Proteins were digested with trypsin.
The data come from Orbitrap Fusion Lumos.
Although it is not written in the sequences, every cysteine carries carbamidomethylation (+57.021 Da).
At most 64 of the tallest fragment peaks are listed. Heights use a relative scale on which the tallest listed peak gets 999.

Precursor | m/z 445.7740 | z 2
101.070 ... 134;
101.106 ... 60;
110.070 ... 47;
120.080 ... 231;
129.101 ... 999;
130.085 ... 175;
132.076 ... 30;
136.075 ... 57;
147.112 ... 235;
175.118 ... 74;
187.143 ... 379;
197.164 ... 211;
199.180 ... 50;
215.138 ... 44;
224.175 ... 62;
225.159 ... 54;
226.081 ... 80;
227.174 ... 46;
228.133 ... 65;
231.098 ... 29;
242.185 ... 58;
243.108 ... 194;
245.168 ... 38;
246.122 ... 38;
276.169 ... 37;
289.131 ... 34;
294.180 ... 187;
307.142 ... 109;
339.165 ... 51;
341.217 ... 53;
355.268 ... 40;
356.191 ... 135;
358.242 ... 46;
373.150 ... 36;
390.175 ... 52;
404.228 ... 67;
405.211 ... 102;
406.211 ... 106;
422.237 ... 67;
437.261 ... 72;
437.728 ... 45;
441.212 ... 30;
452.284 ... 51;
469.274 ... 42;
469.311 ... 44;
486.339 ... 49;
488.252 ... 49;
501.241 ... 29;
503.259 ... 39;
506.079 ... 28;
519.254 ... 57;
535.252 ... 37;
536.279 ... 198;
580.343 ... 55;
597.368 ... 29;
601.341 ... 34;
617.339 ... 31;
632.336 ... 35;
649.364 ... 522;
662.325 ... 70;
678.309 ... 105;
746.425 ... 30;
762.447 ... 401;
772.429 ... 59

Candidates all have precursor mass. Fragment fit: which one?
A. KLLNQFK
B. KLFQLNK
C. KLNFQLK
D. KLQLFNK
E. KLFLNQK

A, that is, KLLNQFK.

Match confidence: very high
Matched peaks: 101.07 [Imm-Q], 101.11 [a1], 120.08 [Imm-F], 129.10 [y1-18], 130.09 [y1-17], 147.11 [y1], 199.18 [internal LL-28], 224.18 [b2-18], 225.16 [b2-17], 227.17 [internal LL], 228.13 [internal LN], 242.19 [b2], 243.11 [internal NQ], 276.17 [y2-18], 294.18 [y2], 341.22 [internal LLN], 355.27 [b3], 356.19 [internal LNQ], 390.18 [internal NQF], 404.23 [y3-18], 405.21 [y3-17], 422.24 [y3], 437.26 [p-17^2+], 452.28 [b4-17], 469.27 [internal LLNQ], 469.31 [b4], 503.26 [internal LNQF], 519.25 [y4-17], 536.28 [y4], 580.34 [b5-17], 597.37 [b5], 632.34 [y5-17], 649.36 [y5], 762.45 [y6]